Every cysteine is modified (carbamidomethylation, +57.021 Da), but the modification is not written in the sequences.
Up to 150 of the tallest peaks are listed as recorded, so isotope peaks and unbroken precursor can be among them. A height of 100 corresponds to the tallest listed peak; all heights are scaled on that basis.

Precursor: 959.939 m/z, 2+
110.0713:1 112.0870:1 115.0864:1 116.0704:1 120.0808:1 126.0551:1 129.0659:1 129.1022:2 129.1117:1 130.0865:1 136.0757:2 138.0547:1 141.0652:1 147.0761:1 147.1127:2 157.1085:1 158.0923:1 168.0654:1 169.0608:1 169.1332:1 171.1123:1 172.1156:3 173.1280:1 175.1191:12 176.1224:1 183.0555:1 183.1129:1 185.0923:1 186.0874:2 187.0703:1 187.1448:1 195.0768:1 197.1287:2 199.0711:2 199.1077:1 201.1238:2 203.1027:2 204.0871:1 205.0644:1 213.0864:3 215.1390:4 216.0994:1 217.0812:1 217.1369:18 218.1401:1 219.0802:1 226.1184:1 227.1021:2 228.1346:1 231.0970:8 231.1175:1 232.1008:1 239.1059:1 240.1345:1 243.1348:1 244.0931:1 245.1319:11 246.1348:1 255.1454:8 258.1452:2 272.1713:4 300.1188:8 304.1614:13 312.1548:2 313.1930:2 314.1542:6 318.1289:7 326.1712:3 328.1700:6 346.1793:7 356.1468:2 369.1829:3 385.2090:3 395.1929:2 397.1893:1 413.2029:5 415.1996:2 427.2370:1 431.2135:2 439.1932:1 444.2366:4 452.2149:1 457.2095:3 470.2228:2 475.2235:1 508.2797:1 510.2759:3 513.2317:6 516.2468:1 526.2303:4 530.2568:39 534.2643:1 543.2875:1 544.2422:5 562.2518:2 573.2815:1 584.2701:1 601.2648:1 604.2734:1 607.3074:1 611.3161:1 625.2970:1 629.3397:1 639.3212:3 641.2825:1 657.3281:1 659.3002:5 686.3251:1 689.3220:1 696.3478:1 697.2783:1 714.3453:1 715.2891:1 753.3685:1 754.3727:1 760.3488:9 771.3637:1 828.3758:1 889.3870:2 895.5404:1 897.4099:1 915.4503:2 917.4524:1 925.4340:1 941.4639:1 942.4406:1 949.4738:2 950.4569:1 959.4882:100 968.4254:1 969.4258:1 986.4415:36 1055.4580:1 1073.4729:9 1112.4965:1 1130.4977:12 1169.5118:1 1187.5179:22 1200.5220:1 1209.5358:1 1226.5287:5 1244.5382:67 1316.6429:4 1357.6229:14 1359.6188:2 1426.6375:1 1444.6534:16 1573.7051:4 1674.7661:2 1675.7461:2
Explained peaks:
* 175.1191 = y1 +R
* 304.1614 = y2 +E
* 530.2568 = y4 +PE
* 659.3002 = y5 +E
* 760.3488 = y6 +T
* 889.3870 = y7 +E
* 986.4415 = y8 +P
* 1073.4729 = y9 +S
* 1130.4977 = y10 +G
* 1187.5179 = y11 +G
* 1244.5382 = y12 +G
* 1357.6229 = y13 +L
* 1444.6534 = y14 +S
* 1573.7051 = y15 +E
* 245.1319 = b2 +ML
* 346.1793 = b3 +T
* 475.2235 = b4 +E
* 562.2518 = b5 +S
* 157.1085 = y1-H2O
* 158.0923 = y1-NH3
* 513.2317 = y4-NH3
* 641.2825 = y5-H2O
* 968.4254 = y8-H2O
* 1055.4580 = y9-H2O
* 1169.5118 = y11-H2O
* 1226.5287 = y12-H2O
* 1426.6375 = y14-H2O
* 328.1700 = b3-H2O
* 457.2095 = b4-H2O
* 544.2422 = b5-H2O
* 657.3281 = b6-H2O
* 714.3453 = b7-H2O
* 771.3637 = b8-H2O
* 217.1369 = a2
* 171.1123 = int. LG
* 173.1280 = int. SL-CO
* 183.1129 = int. SL-H2O
* 185.0923 = int. SP
* 187.1448 = int. LT-CO
* 197.1287 = int. LT-H2O
* 199.0711 = int. ES-H2O
* 199.1077 = int. PE-CO
* 201.1238 = int. SL
* 203.1027 = int. TE-CO
* 213.0864 = int. TE-H2O
* 215.1390 = int. LT
* 217.0812 = int. ES
* 227.1021 = int. PE
* 228.1346 = int. LGG
* 231.0970 = int. TE
* 240.1345 = int. SLG-H2O
* 258.1452 = int. SLG
* 300.1188 = int. TES-H2O
* 318.1289 = int. TES
* 356.1468 = int. EPE
* 431.2135 = int. LTES
* 112.0870 = immonium R-NH3
* 176.1224 = y1 13C
* 218.1401 = a2 13C
* 232.1008 = int. TE 13C
* 246.1348 = b2 13C
Top candidate: MLTESLGGGSPETEPEER - secure, 99%
PTMs: none
Formula: C78H127N21O33S
Theoretical neutral mass: 1917.8626 Da
Bond coverage: 15 of 17
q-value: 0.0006
Precursor neutral mass: 1917.863 Da
Order not fixed by the main ion series: M1-L2, P15-E16

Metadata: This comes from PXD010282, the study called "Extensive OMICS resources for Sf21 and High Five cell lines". The study covers Spodoptera frugiperda and Trichoplusia ni. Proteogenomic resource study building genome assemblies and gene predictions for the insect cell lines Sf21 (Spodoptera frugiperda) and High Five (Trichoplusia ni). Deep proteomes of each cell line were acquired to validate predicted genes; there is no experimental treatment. Enzymatic digestion was performed using trypsin. These are deconvoluted peaks, so an ion of higher charge, the precursor included, can appear at its 1+ m/z.